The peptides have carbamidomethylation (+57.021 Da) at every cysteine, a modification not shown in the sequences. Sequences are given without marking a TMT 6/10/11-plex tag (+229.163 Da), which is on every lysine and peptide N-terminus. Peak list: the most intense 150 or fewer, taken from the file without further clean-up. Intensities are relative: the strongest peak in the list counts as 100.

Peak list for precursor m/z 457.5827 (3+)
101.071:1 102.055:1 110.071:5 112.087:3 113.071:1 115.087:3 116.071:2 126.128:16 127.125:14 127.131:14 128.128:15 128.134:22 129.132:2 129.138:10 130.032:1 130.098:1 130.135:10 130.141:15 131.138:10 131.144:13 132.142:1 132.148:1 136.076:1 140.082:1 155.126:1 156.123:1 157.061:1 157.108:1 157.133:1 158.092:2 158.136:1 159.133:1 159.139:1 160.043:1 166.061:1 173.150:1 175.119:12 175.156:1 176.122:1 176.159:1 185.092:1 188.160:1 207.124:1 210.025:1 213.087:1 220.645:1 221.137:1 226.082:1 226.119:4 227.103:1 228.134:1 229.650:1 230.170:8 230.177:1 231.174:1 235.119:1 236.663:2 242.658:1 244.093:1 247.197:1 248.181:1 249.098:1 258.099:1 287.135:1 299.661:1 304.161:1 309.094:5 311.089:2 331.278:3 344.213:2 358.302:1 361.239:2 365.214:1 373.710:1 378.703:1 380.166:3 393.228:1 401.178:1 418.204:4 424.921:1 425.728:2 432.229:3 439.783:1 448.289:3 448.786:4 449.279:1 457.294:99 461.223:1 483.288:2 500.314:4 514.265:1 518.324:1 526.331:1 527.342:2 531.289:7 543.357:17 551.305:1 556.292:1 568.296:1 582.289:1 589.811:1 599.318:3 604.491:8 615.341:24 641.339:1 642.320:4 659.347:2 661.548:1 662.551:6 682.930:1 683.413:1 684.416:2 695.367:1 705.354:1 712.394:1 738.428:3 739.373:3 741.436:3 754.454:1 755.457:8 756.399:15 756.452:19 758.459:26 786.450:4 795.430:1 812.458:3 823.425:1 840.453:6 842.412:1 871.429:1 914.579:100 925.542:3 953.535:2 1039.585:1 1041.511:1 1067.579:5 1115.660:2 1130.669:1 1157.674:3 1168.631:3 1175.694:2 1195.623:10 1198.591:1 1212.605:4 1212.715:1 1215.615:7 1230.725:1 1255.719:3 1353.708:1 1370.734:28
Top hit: NRDPQLNER - very strong, 99%
Modifications: only the fixed ones
Formula: C53[13C]4H96N19[15N]O19
Calculated monoisotopic mass: 1369.7265 Da
Error: -0.2 ppm
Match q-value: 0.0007
Source protein: Connector enhancer of kinase suppressor of ras 1 (CNKSR1, Q969H4)
Species: Homo sapiens
Observed mass: 1369.726 Da
Residues whose order the peaks leave open: none
Assignments: 1370.734 parent, 615.341 b3, 128.134 reporter, 126.128 reporter, 130.141 reporter, 128.128 reporter, 756.399 y6, 127.125 reporter, 127.131 reporter, 131.144 reporter, 175.119 y1, 131.138 reporter, 129.138 reporter, 130.135 reporter, 230.170 tag ion, 531.289 y4, 840.453 b5, 1067.579 b7, 642.320 y5-NH3, 500.314 b2, 418.204 y3, 925.542 a6, 812.458 a5, 739.373 y6-NH3, 112.087 immonium R-NH3, 129.132 reporter, 158.092 y1-NH3, 483.288 b2-NH3, 344.213 b1, 659.347 y5, 953.535 b6, 401.178 y3-NH3, 712.394 b4, 102.055 immonium E, 378.703 y6 2+, 304.161 y2, 823.425 b5-NH3, 231.174 tag ion isotope, 101.071 immonium Q, 1039.585 a7, 287.135 y2-NH3, 695.367 b4-NH3, 514.265 y8 2+, 299.661 b3-NH3 2+, 176.122 y1 isotope, 132.142 reporter isotope, 871.429 y7, 132.148 reporter isotope, 157.108 y1-H2O, 582.289 int PQLNE, 589.811 b8-H2O 2+, 641.339 y5-H2O

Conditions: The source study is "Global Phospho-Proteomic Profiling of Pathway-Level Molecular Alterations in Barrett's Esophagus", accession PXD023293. Species: Homo sapiens. Experimental condition: material: esophageal biopsy; multiplexed: Barrett's esophagus, paired adjacent normal and non-Barrett's control biopsies. enzyme=trypsin. Note that the instrument was Q Exactive HF-X. Charge deconvolution was applied to those fragments whose charge was readable.